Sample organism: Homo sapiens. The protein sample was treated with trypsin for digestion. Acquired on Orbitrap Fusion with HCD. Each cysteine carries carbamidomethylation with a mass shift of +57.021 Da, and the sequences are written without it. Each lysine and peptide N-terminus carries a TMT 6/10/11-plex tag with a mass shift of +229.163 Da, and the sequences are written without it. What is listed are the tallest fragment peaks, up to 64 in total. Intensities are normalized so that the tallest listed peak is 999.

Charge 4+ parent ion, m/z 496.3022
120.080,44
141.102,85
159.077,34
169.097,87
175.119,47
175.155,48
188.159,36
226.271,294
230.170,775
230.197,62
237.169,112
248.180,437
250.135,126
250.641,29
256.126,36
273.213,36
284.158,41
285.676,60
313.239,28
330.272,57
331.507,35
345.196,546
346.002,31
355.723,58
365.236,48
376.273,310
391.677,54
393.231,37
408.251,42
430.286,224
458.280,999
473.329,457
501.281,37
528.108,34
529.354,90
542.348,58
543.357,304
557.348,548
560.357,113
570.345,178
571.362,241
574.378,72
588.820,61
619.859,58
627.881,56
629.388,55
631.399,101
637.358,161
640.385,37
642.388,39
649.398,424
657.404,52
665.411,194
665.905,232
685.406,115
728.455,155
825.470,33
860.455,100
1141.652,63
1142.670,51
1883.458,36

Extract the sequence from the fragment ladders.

Charge 4+ and m/z 496.3022 put the neutral mass of the precursor at 1981.180 Da.

We read the y series from the C-terminus, starting from water plus a proton (19.018):
y1 376.273: +357.255 = K(+229.16)
y2 473.329: +97.056 = P
y3 560.357: +87.028 = S
y4 631.399: +71.042 = A
y5 728.455: +97.056 = P
From the last y ion up to MH+: 1253.73 = an unread stretch

For the b series, read from the N-terminus and start from a proton (1.007):
b1 345.196: +344.189 = D with the terminal +229.16
b2 458.280: +113.084 = L/I
b3 557.348: +99.068 = V
b4 685.406: +128.058 = Q

Given the precursor mass, the b ion at 685.406 and the y ion at 728.455 break bonds that are 569.33 apart: an unread stretch

The steps fix DLVQ{569.33}PASPK, where a mass stands for residues that they leave open. I and L are not distinguished.

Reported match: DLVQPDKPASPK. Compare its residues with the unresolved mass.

569.33: PDK(+229.16), 569.338 by calculation
The peptide's calculated mass is 1981.182 Da.

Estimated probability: 99%
Fragment matches:
| m/z | ion |
|---|---|
| 376.273 | y1 |
| 473.329 | y2 |
| 237.169 | y2++ |
| 560.357 | y3 |
| 631.399 | y4 |
| 728.455 | y5 |
| 543.357 | y6++ |
| 649.398 | y8++ |
| 345.196 | b1 |
| 458.280 | b2 |
| 557.348 | b3 |
| 685.406 | b4 |
| 627.881 | b7++ |
| 542.348 | y3-H2O |
| 355.723 | y5-H2O++ |
| 640.385 | y8-H2O++ |
| 430.286 | a2 |
| 529.354 | a3 |
| 141.102 | internal PA-CO |
| 159.077 | internal AS |
| 169.097 | internal PA |
| 570.345 | internal PDK |
| 825.470 | internal PDKPAS |
| 230.170 | tag ion |